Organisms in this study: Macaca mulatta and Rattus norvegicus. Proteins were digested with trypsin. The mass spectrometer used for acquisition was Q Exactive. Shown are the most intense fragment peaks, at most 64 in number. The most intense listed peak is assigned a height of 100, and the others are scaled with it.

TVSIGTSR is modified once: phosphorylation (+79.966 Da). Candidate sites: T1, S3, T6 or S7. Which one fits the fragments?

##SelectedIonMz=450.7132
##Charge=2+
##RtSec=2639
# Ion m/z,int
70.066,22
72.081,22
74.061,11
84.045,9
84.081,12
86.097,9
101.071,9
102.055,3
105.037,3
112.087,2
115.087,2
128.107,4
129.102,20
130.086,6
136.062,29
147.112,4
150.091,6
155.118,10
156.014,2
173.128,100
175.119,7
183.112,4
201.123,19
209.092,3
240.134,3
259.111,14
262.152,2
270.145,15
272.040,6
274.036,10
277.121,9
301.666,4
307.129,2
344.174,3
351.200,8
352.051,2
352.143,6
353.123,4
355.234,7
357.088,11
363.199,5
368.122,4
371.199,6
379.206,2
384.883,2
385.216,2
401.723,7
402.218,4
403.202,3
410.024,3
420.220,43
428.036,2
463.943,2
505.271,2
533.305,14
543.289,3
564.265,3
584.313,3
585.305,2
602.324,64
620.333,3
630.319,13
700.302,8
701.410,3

A fit to b2 at 201.123 and y6 at 700.302 is obtained with S3 and not with T1. Localization to S3 is in line with y3 at 363.199, y4 at 420.220 and y5 at 533.305; localization to T6 is not. There is a fit between y3 at 363.199, y4 at 420.220 and y5 at 533.305 and S3, and none between y3 at 363.199, y4 at 420.220 and y5 at 533.305 and S7. The modification is located at S3, i.e. TVS(ph)IGTSR.

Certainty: confident, 99%
Peak annotations: 72.081 -> imm V, 74.061 -> a1, 86.097 -> imm L/I, 112.087 -> imm R-NH3, 173.128 -> a2, 175.119 -> y1, 183.112 -> b2-H2O, 201.123 -> b2, 262.152 -> y2, 270.145 -> b3-H3PO4, 301.666 -> y6-H3PO4++, 351.200 -> y7-H3PO4++, 363.199 -> y3, 368.122 -> b3, 401.723 -> prec-H3PO4++, 420.220 -> y4, 533.305 -> y5, 602.324 -> y6-H3PO4, 700.302 -> y6